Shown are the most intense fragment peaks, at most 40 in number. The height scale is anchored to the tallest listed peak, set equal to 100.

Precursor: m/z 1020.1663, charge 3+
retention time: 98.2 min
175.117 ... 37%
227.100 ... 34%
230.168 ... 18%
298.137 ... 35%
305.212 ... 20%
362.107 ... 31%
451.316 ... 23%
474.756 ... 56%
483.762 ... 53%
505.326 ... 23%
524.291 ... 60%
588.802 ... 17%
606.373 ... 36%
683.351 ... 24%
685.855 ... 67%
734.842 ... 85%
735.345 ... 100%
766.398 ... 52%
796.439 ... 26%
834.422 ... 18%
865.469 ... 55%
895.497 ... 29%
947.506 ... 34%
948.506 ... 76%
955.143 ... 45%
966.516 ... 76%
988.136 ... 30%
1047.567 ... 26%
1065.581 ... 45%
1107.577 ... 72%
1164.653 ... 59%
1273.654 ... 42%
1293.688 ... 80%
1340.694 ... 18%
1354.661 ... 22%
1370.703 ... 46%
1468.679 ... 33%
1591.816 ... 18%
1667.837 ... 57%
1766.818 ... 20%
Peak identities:
- y(1)+ +R, 175.117
- y(6)+, 683.351
- y(7)+ +L, 796.439
- y(8)+ +V, 895.497
- y(10)+ +PD, 1107.577
- y(13)+ +PPS[Phospho], 1468.679
- y(13)++, 734.842
- b(2)+ +[TMTpro]-TV, 505.326
- b(3)+ +T, 606.373
- b(4)+ +C[Carbamidomethyl], 766.398
- b(5)+ +V, 865.469
- b(6)+ +T, 966.516
- b(7)+ +V, 1065.581
- b(8)+ +V, 1164.653
- b(9)+ +E, 1293.688
- y(11)-H3PO4++, 588.802
- y(12)-H3PO4+, 1273.654
- y(13)-H3PO4+, 1370.703
- y(13)-H3PO4++, 685.855
- y(16)-H3PO4+, 1667.837
- y(16)-H3PO4++, 834.422
- b(6)-H2O+, 948.506
- b(7)-H2O+, 1047.567
- internal-EP, 227.100
- internal-PEA, 298.137
- internal-PPS[Phospho], 362.107
- tag ion, 305.212
- y(13)++ 13C, 735.345
Suggested sequence: [TMTpro]-TVTC[Carbamidomethyl]VTVVEPEAPPS[Phospho]PDVLQAATHR, probability 0.99
Formula: C123[13C]7H214N33[15N]2O45PS
Monoisotopic mass: 3057.5167 Da
Precursor mass error: -12.9 ppm
Explained intensity: 77%
Cleavages seen: 14 of 24
From protein: PHD and RING finger domain-containing protein 1 (PHRF1, Q9P1Y6)
Residues: 959-983
Precursor neutral mass: 3057.477 Da
Order not shown by the fragments: T1-V2, P10-A12, P13-S15, P16-D17, Q20-H24

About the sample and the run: The study's record names Homo sapiens and Bos taurus. The sample: strain: Expi293; material: cell line tryptic peptides; treatment: pooled quench conditions; extract: phosphopeptide enriched (Zr IMAC); pooled channels: Tris, hydroxylamine, methylamine quench. Protease: trypsin. Acquisition details: instrument Orbitrap Ascend, fragmentation HCD.